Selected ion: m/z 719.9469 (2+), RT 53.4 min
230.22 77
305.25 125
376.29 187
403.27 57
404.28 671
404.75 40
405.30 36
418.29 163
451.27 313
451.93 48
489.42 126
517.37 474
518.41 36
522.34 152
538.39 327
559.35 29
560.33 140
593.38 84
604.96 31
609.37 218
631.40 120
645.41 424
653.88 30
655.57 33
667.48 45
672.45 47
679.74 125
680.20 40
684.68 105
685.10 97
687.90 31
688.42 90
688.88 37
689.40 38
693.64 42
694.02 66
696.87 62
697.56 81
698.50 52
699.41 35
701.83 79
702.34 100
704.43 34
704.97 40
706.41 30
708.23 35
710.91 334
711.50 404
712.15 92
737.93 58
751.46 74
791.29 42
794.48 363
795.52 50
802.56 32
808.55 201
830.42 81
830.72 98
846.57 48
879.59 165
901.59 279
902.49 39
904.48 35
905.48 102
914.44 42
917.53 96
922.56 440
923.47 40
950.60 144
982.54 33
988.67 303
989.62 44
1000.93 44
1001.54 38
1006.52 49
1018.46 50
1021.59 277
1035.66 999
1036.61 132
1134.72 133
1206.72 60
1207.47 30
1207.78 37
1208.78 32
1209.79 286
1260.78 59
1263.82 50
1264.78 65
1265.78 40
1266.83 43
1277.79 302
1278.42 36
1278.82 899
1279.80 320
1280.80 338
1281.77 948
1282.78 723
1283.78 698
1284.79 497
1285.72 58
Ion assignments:
451.27  y1
522.34  y2
593.38  y3
751.46  y5
376.29  y5++
808.55  y6
879.59  y7
950.60  y8
1021.59  y9
418.29  b1
489.42  b2
560.33  b3
631.40  b4
688.42  b5
846.57  b7
917.53  b8
988.67  b9
710.91  prec-H2O++
989.62  b9 iso1
Possible peptides: {"(tmtpro)-LAAAGGTAAK(tmtpro)": "99%"}
Modifications: a TMTpro tag on the N-terminus and a TMTpro tag on K10; Formula: C51[13C]14H113N13[15N]4O18; Error: -0.6 ppm; Protein: 2-hydroxy-3-oxopropionate reductase (KY5_6538c, A0A291QJ68); Position in protein: 43-52; Taxon: Streptomyces formicae

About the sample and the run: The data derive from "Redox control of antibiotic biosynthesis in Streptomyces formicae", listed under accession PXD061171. Species of origin: Streptomyces formicae. Conditions of this sample: material: whole-cell biomass; medium: SFM agar; time: 5 days growth. The digestion used trypsin. Measured on Orbitrap Eclipse (CID). Fragments were measured at unit resolution, so match them within 0.5 m/z.